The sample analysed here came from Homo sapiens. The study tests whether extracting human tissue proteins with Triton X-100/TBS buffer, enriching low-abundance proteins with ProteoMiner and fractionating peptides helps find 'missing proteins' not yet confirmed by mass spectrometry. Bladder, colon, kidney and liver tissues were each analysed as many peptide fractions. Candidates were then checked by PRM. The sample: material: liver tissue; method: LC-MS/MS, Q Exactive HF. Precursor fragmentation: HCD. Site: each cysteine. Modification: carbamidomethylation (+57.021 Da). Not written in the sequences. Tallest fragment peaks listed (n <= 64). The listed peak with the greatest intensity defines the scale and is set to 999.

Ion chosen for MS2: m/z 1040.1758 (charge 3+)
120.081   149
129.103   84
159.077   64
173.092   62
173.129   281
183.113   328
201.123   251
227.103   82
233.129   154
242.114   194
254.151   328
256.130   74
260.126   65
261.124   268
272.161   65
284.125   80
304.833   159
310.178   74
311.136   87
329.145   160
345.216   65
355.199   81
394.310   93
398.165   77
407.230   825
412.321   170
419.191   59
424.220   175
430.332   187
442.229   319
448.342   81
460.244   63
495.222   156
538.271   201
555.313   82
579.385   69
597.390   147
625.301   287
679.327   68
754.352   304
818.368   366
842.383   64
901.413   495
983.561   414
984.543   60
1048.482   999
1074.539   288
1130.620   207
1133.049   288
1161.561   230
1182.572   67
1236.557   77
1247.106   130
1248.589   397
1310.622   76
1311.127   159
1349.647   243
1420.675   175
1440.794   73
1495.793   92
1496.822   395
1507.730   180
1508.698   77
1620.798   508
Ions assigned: {"310.178": "y2 +YK", "407.230": "y3 +P", "538.271": "y4 +M", "625.301": "y5 +S", "754.352": "y6 +E", "901.413": "y7 +F", "1048.482": "y8 +F", "1161.561": "y9 +I", "1248.589": "y10 +S", "1349.647": "y11 +T", "1420.675": "y12 +A", "1507.730": "y13 +S", "1620.798": "y14 +I", "129.103": "y1-H2O", "261.124": "y4-NH3++", "159.077": "internal SA", "173.092": "internal AT", "173.129": "internal IS-CO", "183.113": "internal IS-H2O", "201.123": "internal IS", "242.114": "internal SAT-H2O", "254.151": "internal ISA-H2O", "260.126": "internal SAT", "272.161": "internal ISA", "120.081": "imm(F)"}
Leading candidate: GHLTHGYM[Oxidation]SDVKRISATSIFFESMPYK
Chance of being right: 0.99
Precursor error: +0.1 ppm | Share of listed intensity explained: 56% | Backbone bonds with an ion: 13 of 26 | Taxon: Homo sapiens